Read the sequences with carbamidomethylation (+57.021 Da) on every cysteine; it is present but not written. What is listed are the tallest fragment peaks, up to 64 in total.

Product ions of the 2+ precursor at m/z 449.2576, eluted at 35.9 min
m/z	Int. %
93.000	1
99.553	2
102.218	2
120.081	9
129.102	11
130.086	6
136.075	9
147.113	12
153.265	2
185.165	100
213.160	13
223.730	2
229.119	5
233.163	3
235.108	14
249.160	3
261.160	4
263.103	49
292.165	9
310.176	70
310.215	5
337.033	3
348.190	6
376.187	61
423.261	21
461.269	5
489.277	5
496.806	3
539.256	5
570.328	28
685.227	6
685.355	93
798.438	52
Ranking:
* VIDFLYK | 99%
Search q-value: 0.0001 | Neutral mass: 896.501 Da
Annotation: F immonium = 120.08, y1-H2O = 129.10, y1-NH3 = 130.09, Y immonium = 136.08, y1 = 147.11, a2 = 185.17, b2 = 213.16, internal ID = 229.12, internal FL-CO = 233.16, internal DF-CO = 235.11, internal FL = 261.16, internal DF = 263.10, y2-H2O = 292.17, y2 = 310.18, internal IDF = 376.19, y3 = 423.26, y4 = 570.33, y5 = 685.36, y6 = 798.44

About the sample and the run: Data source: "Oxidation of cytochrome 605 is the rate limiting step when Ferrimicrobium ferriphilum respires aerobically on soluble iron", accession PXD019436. This one is from Ferrimicrobium acidiphilum DSM 19497. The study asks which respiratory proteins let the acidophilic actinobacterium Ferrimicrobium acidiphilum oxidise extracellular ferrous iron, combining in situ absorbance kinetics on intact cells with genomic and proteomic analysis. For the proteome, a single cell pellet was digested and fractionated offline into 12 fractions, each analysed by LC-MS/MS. The protease here was trypsin. Tandem mass spectra were obtained on Orbitrap Fusion by means of HCD fragmentation.